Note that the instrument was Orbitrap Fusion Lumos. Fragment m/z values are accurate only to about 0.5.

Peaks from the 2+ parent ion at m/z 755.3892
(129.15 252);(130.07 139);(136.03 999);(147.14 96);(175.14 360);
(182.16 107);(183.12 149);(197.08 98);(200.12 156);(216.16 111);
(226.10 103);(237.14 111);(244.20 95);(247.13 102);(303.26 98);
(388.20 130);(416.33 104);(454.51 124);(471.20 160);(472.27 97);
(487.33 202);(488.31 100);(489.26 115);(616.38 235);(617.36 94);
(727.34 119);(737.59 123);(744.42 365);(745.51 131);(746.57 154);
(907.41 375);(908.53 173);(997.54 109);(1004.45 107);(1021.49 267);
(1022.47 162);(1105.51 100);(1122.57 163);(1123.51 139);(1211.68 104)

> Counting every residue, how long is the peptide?
Residues: 12.

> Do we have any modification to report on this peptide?
Yes. Present: cyclisation to pyroglutamate on the N-terminus.

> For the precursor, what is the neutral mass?
Result 1508.764 Da; calc: (m/z − 1.00728) × 2.

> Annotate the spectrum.
y1 +R (175.14), y2 +K (303.26), y3 +L (416.33), y4 +A (487.33), y5 +E (616.38), y6 +Q (744.42), y7 +Y (907.41), y7^2 (454.51), y8 +N (1021.49), y9 +T (1122.57), b3 +[-17.0265]-QLY (388.20), b4 +T (489.26), y9-NH3 (1105.51), b4-H2O (471.20), a2 (197.08), precursor-H2O^2 (746.57), imm(Y) (136.03), y5 M+1 (617.36), y6 M+1 (745.51), y7 M+1 (908.53), y8 M+1 (1022.47), y9 M+1 (1123.51)

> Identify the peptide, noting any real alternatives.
{"[-17.0265]-QLYTNYQEALKR": 0.99}

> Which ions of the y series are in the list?
y1, y2, y3, y4, y5, y6, y7, y8 and y9.

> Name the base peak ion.
You are looking at imm(Y) at m/z 136.03, which corresponds to the immonium ion of tyrosine.

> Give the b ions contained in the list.
b3 and b4.